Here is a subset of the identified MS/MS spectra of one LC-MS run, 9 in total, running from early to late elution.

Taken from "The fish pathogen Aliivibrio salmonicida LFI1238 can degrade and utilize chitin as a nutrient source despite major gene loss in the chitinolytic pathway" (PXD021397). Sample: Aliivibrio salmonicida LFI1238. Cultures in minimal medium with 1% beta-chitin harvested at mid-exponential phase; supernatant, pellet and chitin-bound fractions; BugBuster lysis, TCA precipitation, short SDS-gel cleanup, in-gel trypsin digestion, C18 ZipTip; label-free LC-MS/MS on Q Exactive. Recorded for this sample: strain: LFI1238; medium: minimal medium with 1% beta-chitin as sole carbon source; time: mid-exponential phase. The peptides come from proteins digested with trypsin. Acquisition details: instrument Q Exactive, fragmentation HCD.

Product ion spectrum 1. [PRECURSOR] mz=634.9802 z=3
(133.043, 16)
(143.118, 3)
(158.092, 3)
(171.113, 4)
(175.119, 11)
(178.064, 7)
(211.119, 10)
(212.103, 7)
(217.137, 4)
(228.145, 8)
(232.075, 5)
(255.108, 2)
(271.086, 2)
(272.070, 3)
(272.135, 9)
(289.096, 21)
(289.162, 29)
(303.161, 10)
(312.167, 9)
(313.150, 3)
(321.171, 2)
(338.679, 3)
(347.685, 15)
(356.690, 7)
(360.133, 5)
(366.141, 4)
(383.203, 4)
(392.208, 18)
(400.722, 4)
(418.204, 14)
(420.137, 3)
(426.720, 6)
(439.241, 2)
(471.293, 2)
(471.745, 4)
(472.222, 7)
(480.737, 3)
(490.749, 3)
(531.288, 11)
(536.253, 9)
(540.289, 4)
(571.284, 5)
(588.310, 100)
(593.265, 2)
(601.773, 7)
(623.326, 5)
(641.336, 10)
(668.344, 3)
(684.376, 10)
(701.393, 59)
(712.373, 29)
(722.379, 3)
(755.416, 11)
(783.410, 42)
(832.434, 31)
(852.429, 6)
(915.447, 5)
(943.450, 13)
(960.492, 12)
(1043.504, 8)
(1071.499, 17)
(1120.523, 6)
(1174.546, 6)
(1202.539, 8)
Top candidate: ARPNTTAAC[+57.0215]QMLGLENR (confidence 99%)
Theoretical neutral mass: 1901.9200 Da | Precursor mass error: -0.6 ppm | Bond coverage: 14 of 16 | Protein: Exported protein (VSAL_II0821, B6ES89) | Protein positions: 278-294 | Order not shown by the fragments: A1-R2, P3-N4
Fragment annotation: 175.119 [y1]; 289.162 [y2]; 418.204 [y3]; 531.288 [y4]; 588.310 [y5]; 701.393 [y6]; 832.434 [y7]; 960.492 [y8]; 1120.523 [y9]; 228.145 [b2]; 439.241 [b4]; 540.289 [b5]; 641.336 [b6]; 321.171 [b6²⁺]; 712.373 [b7]; 356.690 [b7²⁺]; 783.410 [b8]; 392.208 [b8²⁺]; 472.222 [b9²⁺]; 1071.499 [b10]; 536.253 [b10²⁺]; 1202.539 [b11]; 601.773 [b11²⁺]; 158.092 [y1-NH3]; 272.135 [y2-NH3]; 571.284 [y5-NH3]; 471.745 [y8-H2O²⁺]; 211.119 [b2-NH3]; 623.326 [b6-H2O]; 312.167 [b6-H2O²⁺]; 347.685 [b7-H2O²⁺]; 383.203 [b8-H2O²⁺]; 593.265 [b11-NH3²⁺]; 684.376 [a7]; 755.416 [a8]; 1043.504 [a10]; 1174.546 [a11]; 143.118 [LG-CO internal]; 171.113 [LG internal]; 212.103 [PN internal]; 232.075 [AC[+57.0215] internal]; 289.096 [C[+57.0215]Q internal]; 313.150 [PNT internal]; 360.133 [AC[+57.0215]Q internal]; 420.137 [C[+57.0215]QM internal]; 133.043 [immonium C(cam)]

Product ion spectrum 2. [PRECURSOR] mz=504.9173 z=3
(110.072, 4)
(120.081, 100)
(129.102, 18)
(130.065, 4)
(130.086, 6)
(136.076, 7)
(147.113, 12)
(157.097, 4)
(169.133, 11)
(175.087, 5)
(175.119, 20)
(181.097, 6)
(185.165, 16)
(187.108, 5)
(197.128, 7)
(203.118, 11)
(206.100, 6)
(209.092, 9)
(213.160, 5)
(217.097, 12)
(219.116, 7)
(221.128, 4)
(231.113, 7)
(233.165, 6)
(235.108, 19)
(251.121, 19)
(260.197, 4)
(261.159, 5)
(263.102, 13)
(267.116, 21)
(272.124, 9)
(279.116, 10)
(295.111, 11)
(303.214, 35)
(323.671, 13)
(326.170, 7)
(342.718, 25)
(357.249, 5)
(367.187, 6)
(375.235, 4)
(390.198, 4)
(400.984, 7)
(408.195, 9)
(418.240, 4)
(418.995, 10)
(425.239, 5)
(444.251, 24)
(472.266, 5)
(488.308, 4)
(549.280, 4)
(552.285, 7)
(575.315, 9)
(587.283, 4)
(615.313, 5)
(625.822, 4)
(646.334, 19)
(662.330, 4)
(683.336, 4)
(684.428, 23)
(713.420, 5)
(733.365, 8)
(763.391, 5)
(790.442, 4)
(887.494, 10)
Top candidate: FDFTDPSKAESIR (confidence 99%)
Theoretical neutral mass: 1511.7256 Da | Precursor mass error: +2.9 ppm | Bond coverage: 8 of 12 | Protein: DUF3010 domain-containing protein (VSAL_II0589, B6ERL0) | Protein positions: 35-47 | Order not shown by the fragments: T4-D5, S7-K8, A9-E10, S11-I12
Fragment annotation: 175.119 [y1]; 375.235 [y3]; 575.315 [y5]; 790.442 [y7]; 887.494 [y8]; 444.251 [y8²⁺]; 552.285 [y10²⁺]; 625.822 [y11²⁺]; 683.336 [y12²⁺]; 263.102 [b2]; 235.108 [a2]; 120.081 [immonium F]

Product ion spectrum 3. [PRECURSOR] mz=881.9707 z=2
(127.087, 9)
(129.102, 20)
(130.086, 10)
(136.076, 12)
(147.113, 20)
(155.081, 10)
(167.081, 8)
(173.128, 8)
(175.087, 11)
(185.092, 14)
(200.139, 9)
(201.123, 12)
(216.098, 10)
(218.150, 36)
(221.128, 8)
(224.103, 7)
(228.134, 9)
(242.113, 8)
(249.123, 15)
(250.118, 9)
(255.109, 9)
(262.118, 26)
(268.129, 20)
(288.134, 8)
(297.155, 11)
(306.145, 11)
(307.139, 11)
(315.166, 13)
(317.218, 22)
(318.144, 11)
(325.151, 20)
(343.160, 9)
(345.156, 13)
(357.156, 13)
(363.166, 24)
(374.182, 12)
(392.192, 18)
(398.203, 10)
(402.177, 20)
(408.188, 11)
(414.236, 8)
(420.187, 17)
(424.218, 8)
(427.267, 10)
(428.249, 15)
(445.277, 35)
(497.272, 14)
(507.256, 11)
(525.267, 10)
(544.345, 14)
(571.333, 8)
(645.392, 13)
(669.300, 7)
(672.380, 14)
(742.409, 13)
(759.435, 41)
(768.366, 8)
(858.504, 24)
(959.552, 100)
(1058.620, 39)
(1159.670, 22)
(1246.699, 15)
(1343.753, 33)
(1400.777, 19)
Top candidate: GGFTGPSTVTVNTVQVAK (confidence 99%)
Theoretical neutral mass: 1761.9261 Da | Precursor mass error: +0.4 ppm | Bond coverage: 15 of 17 | Protein: Exported protein (VSAL_I2443, B6EK73) | Protein positions: 28-45 | Order not shown by the fragments: G1-F3
Fragment annotation: 147.113 [y1]; 218.150 [y2]; 317.218 [y3]; 445.277 [y4]; 544.345 [y5]; 645.392 [y6]; 759.435 [y7]; 858.504 [y8]; 959.552 [y9]; 1058.620 [y10]; 1159.670 [y11]; 1246.699 [y12]; 1343.753 [y13]; 672.380 [y13²⁺]; 1400.777 [y14]; 262.118 [b3]; 363.166 [b4]; 420.187 [b5]; 129.102 [y1-H2O]; 130.086 [y1-NH3]; 200.139 [y2-H2O]; 201.123 [y2-NH3]; 427.267 [y4-H2O]; 428.249 [y4-NH3]; 742.409 [y7-NH3]; 571.333 [y11-H2O²⁺]; 345.156 [b4-H2O]; 402.177 [b5-H2O]; 392.192 [a5]; 127.087 [GP-CO internal]; 155.081 [GP internal]; 167.081 [PS-H2O internal]; 185.092 [PS internal]; 216.098 [NT internal]; 221.128 [FT-CO internal]; 224.103 [GPS-H2O internal]; 228.134 [VQ internal]; 242.113 [GPS internal]; 249.123 [FT internal]; 288.134 [GFT-H2O internal]; 297.155 [TVN-H2O internal]; 306.145 [GFT internal]; 315.166 [TVN internal]; 343.160 [TGPS internal]; 414.236 [VTVN internal]

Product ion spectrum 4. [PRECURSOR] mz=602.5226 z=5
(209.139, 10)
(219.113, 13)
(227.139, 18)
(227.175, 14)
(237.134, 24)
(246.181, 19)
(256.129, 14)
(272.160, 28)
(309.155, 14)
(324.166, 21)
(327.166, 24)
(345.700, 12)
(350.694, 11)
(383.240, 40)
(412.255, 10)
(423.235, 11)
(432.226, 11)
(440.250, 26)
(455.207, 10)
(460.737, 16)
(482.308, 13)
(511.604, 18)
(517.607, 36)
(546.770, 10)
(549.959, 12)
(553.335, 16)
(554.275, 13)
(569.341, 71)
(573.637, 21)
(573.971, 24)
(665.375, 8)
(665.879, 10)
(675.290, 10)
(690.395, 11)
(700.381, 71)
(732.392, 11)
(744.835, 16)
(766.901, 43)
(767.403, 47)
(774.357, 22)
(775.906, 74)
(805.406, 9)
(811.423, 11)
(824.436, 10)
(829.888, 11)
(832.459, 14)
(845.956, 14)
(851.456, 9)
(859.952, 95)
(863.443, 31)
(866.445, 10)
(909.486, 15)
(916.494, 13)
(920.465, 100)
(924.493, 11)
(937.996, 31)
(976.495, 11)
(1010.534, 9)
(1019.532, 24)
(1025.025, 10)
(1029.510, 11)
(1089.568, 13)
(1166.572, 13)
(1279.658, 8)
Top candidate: SALPASAILHYAGRPASASPAVGYMSVHVK (confidence 90%)
Theoretical neutral mass: 3007.5702 Da | Precursor mass error: +2.1 ppm | Bond coverage: 10 of 29 | Protein: 2-oxoglutarate dehydrogenase E1 component (sucA, B6EHV4) | Protein positions: 894-923 | Order not shown by the fragments: S1-L3, P4-A5, S6-A21, V29-K30
Fragment annotation: 246.181 [y2]; 383.240 [y3]; 482.308 [y4]; 569.341 [y5]; 700.381 [y6]; 350.694 [y6²⁺]; 863.443 [y7]; 432.226 [y7²⁺]; 920.465 [y8]; 460.737 [y8²⁺]; 1019.532 [y9]; 272.160 [b3]; 440.250 [b5]; 412.255 [a5]; 256.129 [PAS internal]; 324.166 [SVH internal]; 327.166 [PASA internal]; 423.235 [SVHV internal]; 455.207 [MSVH internal]; 553.335 [PASAIL internal]

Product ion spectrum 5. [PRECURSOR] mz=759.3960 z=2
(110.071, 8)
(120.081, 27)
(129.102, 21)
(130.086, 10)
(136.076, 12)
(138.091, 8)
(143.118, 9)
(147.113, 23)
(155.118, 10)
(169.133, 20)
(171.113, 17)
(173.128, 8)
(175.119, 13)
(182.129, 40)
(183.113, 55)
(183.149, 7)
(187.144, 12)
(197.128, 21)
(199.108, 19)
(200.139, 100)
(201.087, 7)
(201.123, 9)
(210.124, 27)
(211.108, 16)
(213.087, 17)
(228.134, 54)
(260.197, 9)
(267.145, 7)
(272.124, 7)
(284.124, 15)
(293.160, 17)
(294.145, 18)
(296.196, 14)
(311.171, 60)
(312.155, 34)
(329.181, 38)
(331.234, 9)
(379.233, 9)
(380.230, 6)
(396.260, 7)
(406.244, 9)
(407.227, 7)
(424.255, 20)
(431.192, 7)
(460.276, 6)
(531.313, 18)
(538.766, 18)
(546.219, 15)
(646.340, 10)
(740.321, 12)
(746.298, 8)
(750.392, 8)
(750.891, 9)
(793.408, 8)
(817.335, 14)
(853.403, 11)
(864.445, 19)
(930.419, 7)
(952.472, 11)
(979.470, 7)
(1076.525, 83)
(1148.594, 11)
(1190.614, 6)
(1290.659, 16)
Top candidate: QVTLPDAFDAEALK (confidence 99%)
Theoretical neutral mass: 1516.7773 Da | Precursor mass error: +0.1 ppm | Bond coverage: 12 of 13 | Protein: Exported protein (VSAL_I1069, B6EIW0) | Protein positions: 235-248 | Order not shown by the fragments: Q1-V2
Fragment annotation: 147.113 [y1]; 260.197 [y2]; 331.234 [y3]; 460.276 [y4]; 531.313 [y5]; 646.340 [y6]; 793.408 [y7]; 864.445 [y8]; 979.470 [y9]; 1076.525 [y10]; 538.766 [y10²⁺]; 1290.659 [y12]; 228.134 [b2]; 329.181 [b3]; 129.102 [y1-H2O]; 130.086 [y1-NH3]; 210.124 [b2-H2O]; 211.108 [b2-NH3]; 311.171 [b3-H2O]; 312.155 [b3-NH3]; 424.255 [b4-H2O]; 200.139 [a2]; 750.392 [precursor-H2O²⁺]; 173.128 [VT-CO internal]; 183.113 [VT-H2O internal]; 201.087 [AE internal]; 201.123 [VT internal]; 213.087 [PD internal]; 272.124 [AEA internal]; 284.124 [PDA internal]; 431.192 [PDAF internal]; 546.219 [PDAFD internal]; 120.081 [immonium F]; 750.891 [precursor-H2O²⁺ M+1]

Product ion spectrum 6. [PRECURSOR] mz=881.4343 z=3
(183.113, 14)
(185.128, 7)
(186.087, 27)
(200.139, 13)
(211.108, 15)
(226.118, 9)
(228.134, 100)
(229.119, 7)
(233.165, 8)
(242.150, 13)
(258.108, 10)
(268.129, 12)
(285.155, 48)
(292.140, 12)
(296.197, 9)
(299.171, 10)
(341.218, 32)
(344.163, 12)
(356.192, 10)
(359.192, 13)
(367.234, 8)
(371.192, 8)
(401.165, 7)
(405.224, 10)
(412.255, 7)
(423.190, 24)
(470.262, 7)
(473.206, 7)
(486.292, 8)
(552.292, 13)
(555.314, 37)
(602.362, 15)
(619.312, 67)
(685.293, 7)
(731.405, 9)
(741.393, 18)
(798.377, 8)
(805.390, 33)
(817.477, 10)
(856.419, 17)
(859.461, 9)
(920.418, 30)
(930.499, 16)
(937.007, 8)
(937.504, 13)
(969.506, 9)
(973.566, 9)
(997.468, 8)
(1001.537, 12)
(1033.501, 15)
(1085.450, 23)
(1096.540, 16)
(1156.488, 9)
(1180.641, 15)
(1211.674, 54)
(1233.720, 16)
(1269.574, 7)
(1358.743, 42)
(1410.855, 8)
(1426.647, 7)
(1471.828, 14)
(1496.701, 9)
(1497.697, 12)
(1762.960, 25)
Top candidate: LNIAPEHTGYIGDDLIDWPVM[+15.9949]EK (confidence 90%)
Theoretical neutral mass: 2641.2734 Da | Precursor mass error: +2.9 ppm | Bond coverage: 10 of 22 | Protein: 3-deoxy-D-manno-octulosonate 8-phosphate phosphatase KdsC (kdsC, B6EMA6) | Protein positions: 110-132 | Order not shown by the fragments: L1-N2, P5-Y10, I11-D14, P19-V20, M21-K23
Fragment annotation: 423.190 [y3]; 619.312 [y5]; 805.390 [y6]; 920.418 [y7]; 1033.501 [y8]; 228.134 [b2]; 341.218 [b3]; 412.255 [b4]; 1096.540 [b10]; 1496.701 [b14]; 359.192 [y3-CH4SO]; 555.314 [y5-CH4SO]; 741.393 [y6-CH4SO]; 856.419 [y7-CH4SO]; 969.506 [y8-CH4SO]; 211.108 [b2-NH3]; 200.139 [a2]; 299.171 [NIA internal]; 344.163 [PVM[+15.9949] internal]; 401.165 [IGDD internal]; 473.206 [PVM[+15.9949]E internal]; 685.293 [PEHTGY internal]; 1497.697 [b14 M+1]
Probable co-eluting peptide: NAVAADLVQPGHIFPLAAQEGGVLTR (3+, m/z 882.15): 186.087 [b2]; 285.155 [b3]; 356.192 [b4]; 602.362 [y6]; 731.405 [y7]; 859.461 [y8]; 930.499 [y9]; 1001.537 [y10]; 1211.674 [y12]; 1358.743 [y13]; 1471.828 [y14]; 1762.960 [y17]

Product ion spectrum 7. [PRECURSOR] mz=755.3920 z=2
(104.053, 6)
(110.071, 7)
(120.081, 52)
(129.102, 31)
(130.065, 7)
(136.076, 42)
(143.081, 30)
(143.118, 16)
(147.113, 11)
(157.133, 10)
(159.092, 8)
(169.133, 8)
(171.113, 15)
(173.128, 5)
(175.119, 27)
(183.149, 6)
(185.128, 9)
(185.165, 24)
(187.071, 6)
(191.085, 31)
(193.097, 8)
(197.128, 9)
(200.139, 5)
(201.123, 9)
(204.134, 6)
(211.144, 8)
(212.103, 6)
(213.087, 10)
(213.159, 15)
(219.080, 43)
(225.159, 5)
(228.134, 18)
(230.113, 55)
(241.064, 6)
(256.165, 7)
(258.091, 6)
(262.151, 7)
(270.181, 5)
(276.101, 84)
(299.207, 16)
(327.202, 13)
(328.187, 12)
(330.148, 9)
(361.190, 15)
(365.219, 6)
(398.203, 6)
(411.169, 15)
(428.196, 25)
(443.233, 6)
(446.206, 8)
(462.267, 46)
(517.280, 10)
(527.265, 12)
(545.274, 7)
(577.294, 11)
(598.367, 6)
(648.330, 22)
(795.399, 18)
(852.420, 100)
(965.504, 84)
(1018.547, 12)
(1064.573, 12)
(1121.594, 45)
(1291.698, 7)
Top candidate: SMGLGVLGFADSLSR (confidence 99%)
Theoretical neutral mass: 1508.7657 Da | Precursor mass error: +2.5 ppm | Bond coverage: 12 of 14 | Protein: UDP-N-acetylglucosamine 2-epimerase (VSAL_I0170, B6EPC7) | Protein positions: 84-98 | Order not shown by the fragments: S1-M2, S12-L13
Fragment annotation: 175.119 [y1]; 262.151 [y2]; 462.267 [y4]; 577.294 [y5]; 648.330 [y6]; 795.399 [y7]; 398.203 [y7²⁺]; 852.420 [y8]; 965.504 [y9]; 1064.573 [y10]; 1121.594 [y11]; 1291.698 [y13]; 219.080 [b2]; 276.101 [b3]; 446.206 [b5]; 545.274 [b6]; 258.091 [b3-H2O]; 428.196 [b5-H2O]; 527.265 [b6-H2O]; 191.085 [a2]; 517.280 [a6]; 143.118 [GL-CO internal]; 171.113 [GL internal]; 173.128 [SL-CO internal]; 185.165 [VL-CO internal]; 187.071 [AD internal]; 201.123 [SL internal]; 213.159 [VL internal]; 228.134 [GLG internal]; 270.181 [LGV internal]; 327.202 [GLGV internal]; 104.053 [immonium M]; 120.081 [immonium F]

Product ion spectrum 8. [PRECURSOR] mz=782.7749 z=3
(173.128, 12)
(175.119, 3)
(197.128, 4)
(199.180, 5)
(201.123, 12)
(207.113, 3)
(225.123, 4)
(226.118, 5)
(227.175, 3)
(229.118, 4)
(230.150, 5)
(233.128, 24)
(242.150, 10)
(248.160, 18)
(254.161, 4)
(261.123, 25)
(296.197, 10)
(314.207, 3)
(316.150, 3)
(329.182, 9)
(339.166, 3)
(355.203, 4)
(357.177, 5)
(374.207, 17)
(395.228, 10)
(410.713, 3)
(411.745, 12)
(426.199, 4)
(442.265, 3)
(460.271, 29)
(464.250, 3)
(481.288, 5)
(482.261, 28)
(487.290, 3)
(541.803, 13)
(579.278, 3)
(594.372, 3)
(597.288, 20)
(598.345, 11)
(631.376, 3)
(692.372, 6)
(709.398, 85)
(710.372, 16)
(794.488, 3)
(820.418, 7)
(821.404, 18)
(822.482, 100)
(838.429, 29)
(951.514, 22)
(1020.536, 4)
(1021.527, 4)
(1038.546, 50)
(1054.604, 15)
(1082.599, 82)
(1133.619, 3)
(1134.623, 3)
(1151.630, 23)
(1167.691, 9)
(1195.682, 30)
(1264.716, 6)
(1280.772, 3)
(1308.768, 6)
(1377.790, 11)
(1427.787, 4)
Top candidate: RPQVLDIPYLLSIQLDSFTK (confidence 99%)
Theoretical neutral mass: 2345.2995 Da | Precursor mass error: +1.4 ppm | Bond coverage: 16 of 19 | Protein: DNA-directed RNA polymerase subunit beta (rpoB, B6ENR3) | Protein positions: 18-37 | Order not shown by the fragments: R1-P2, Q3-V4, T19-K20
Fragment annotation: 248.160 [y2]; 395.228 [y3]; 482.261 [y4]; 597.288 [y5]; 710.372 [y6]; 838.429 [y7]; 951.514 [y8]; 1038.546 [y9]; 1151.630 [y10]; 1264.716 [y11]; 1427.787 [y12]; 254.161 [b2]; 481.288 [b4]; 594.372 [b5]; 709.398 [b6]; 355.203 [b6²⁺]; 822.482 [b7]; 411.745 [b7²⁺]; 460.271 [b8²⁺]; 1082.599 [b9]; 541.803 [b9²⁺]; 1195.682 [b10]; 598.345 [b10²⁺]; 1308.768 [b11]; 230.150 [y2-H2O]; 464.250 [y4-H2O]; 579.278 [y5-H2O]; 820.418 [y7-H2O]; 821.404 [y7-NH3]; 410.713 [y7-H2O²⁺]; 1020.536 [y9-H2O]; 1021.527 [y9-NH3]; 1133.619 [y10-H2O]; 692.372 [b6-NH3]; 1377.790 [b12-H2O]; 794.488 [a7]; 1054.604 [a9]; 1167.691 [a10]; 1280.772 [a11]; 173.128 [LS-CO internal]; 199.180 [LL-CO internal]; 201.123 [LS internal]; 226.118 [PQ internal]; 227.175 [LL internal]; 229.118 [LD internal]; 233.128 [PY-CO internal]; 242.150 [IQ internal]; 261.123 [PY internal]; 296.197 [LLS-H2O internal]; 314.207 [LLS internal]; 316.150 [LDS internal]; 329.182 [SIQ internal]; 357.177 [QLD internal]; 374.207 [IPY internal]; 442.265 [LSIQ internal]; 487.290 [IPYL internal]; 1134.623 [y10-H2O M+1]

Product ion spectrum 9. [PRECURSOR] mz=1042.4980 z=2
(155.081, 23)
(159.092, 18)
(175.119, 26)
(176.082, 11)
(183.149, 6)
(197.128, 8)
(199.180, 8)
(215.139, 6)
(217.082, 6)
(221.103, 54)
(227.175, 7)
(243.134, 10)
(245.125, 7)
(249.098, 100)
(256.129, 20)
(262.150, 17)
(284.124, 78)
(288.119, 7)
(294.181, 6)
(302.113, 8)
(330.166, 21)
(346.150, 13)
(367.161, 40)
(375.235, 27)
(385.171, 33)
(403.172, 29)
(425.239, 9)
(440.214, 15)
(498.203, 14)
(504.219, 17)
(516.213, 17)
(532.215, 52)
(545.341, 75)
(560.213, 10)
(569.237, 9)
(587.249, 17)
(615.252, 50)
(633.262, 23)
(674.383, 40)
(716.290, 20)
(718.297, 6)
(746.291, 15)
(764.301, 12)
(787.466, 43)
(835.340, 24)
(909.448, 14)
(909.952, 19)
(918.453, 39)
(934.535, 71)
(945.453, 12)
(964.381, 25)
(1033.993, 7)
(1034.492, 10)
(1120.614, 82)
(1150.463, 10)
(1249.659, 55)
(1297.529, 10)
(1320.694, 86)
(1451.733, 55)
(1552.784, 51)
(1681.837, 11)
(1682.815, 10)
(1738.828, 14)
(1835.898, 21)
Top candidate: [-17.0265]-QHPGETMAEWFIEGLLSR (confidence 99%)
Theoretical neutral mass: 2082.9833 Da | Precursor mass error: -0.9 ppm | Bond coverage: 15 of 17 | Protein: Zinc carboxypeptidase (VSAL_II0079, B6EQ65) | Protein positions: 165-182 | Order not shown by the fragments: Q1-H2, G14-L15
Fragment annotation: 175.119 [y1]; 262.150 [y2]; 375.235 [y3]; 545.341 [y5]; 674.383 [y6]; 787.466 [y7]; 934.535 [y8]; 1120.614 [y9]; 1249.659 [y10]; 1320.694 [y11]; 1451.733 [y12]; 1552.784 [y13]; 1681.837 [y14]; 1835.898 [y16]; 918.453 [y16²⁺]; 249.098 [b2]; 346.150 [b3]; 403.172 [b4]; 532.215 [b5]; 633.262 [b6]; 764.301 [b7]; 835.340 [b8]; 964.381 [b9]; 1150.463 [b10]; 1297.529 [b11]; 245.125 [y2-NH3]; 909.448 [y16-H2O²⁺]; 615.252 [b6-H2O]; 746.291 [b7-H2O]; 221.103 [a2]; 504.219 [a5]; 1033.993 [precursor-NH3²⁺]; 155.081 [PG internal]; 199.180 [LL-CO internal]; 215.139 [IE-CO internal]; 227.175 [LL internal]; 243.134 [IE internal]; 284.124 [PGE internal]; 288.119 [GET internal]; 385.171 [PGET internal]; 516.213 [PGETM internal]; 587.249 [PGETMA internal]; 159.092 [immonium W]; 909.952 [y16-H2O²⁺ M+1]; 1034.492 [precursor-NH3²⁺ M+1]